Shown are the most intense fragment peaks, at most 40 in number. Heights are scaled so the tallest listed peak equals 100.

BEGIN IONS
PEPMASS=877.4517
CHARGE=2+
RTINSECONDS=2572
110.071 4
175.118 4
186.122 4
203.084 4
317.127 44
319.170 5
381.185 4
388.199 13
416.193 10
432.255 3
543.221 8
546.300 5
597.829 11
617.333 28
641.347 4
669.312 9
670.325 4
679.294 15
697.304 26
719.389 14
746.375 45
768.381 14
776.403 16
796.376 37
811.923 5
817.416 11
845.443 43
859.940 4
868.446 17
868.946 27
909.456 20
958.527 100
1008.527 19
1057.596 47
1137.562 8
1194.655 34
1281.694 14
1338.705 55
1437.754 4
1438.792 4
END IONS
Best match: MANVGSHVLVEANLSGR
Assignment confidence: 0.99
Could also be: none
PTMs: none
Formula: C73H124N24O24S
Calculated monoisotopic mass: 1752.8941 Da
Mass error: -3.0 ppm
Backbone bonds with an ion: 15 of 16
Observed mass: 1752.889 Da
Fragment matches: 110.071 -> immonium H, 175.118 -> y(1), 203.084 -> b(2), 317.127 -> b(3), 319.170 -> y(3), 381.185 -> internal-VGSH, 388.199 -> a(4), 416.193 -> b(4), 432.255 -> y(4), 543.221 -> b(6)-NH3, 546.300 -> y(5), 597.829 -> y(11)++, 617.333 -> y(6), 641.347 -> y(12)++, 669.312 -> a(7), 679.294 -> b(7)-H2O, 697.304 -> b(7), 719.389 -> y(14)++, 746.375 -> y(7), 768.381 -> a(8), 796.376 -> b(8), 811.923 -> y(16)++, 845.443 -> y(8), 868.446 -> precursor-H2O++, 868.946 -> precursor-H2O++ isotope, 909.456 -> b(9), 958.527 -> y(9), 1008.527 -> b(10), 1057.596 -> y(10), 1137.562 -> b(11), 1194.655 -> y(11), 1281.694 -> y(12), 1338.705 -> y(13)

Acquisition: Material from Homo sapiens was analysed. The protein sample was treated with trypsin for digestion. Ion dissociation was performed by HCD.